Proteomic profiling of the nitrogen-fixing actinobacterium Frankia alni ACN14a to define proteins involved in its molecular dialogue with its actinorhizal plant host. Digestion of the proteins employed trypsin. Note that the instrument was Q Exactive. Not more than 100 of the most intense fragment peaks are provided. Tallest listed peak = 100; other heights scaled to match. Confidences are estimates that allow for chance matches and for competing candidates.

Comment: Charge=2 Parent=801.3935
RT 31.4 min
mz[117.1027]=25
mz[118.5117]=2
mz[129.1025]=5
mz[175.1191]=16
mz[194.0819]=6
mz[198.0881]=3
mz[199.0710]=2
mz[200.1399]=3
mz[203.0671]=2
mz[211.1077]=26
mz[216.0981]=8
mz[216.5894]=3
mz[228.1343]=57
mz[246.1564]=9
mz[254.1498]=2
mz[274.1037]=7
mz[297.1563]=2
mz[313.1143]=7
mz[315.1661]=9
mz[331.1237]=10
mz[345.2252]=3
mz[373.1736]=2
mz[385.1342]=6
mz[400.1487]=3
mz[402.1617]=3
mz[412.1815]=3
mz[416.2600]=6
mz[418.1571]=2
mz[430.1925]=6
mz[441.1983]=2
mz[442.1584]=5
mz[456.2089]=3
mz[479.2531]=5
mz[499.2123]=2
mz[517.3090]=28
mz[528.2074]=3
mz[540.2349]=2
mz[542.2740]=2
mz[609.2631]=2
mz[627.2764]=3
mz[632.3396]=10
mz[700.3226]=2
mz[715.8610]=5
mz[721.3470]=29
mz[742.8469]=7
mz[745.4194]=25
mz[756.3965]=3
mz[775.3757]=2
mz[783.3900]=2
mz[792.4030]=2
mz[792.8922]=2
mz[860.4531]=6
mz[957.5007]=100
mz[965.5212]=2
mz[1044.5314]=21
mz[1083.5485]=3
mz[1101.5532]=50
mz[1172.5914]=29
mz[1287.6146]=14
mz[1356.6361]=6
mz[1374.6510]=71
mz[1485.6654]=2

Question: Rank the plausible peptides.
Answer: {"VQSDAGSPDLDTAVAR": "99%"}

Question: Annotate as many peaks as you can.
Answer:
  175.1191 y1
  246.1564 y2
  345.2252 y3
  416.2600 y4
  517.3090 y5
  632.3396 y6
  745.4194 y7
  860.4531 y8
  957.5007 y9
  479.2531 y9++
  1044.5314 y10
  1101.5532 y11
  1172.5914 y12
  1287.6146 y13
  1374.6510 y14
  228.1343 b2
  315.1661 b3
  430.1925 b4
  1356.6361 b14
  1083.5485 y11-H2O
  542.2740 y11-H2O++
  742.8469 y15-H2O++
  211.1077 b2-NH3
  297.1563 b3-H2O
  412.1815 b4-H2O
  627.2764 b7-H2O
  200.1399 a2
  198.0881 int. QS-H2O
  203.0671 int. SD
  216.0981 int. QS
  274.1037 int. SDA
  313.1143 int. QSD-H2O
  331.1237 int. QSD
  402.1617 int. QSDA
  441.1983 int. PDLD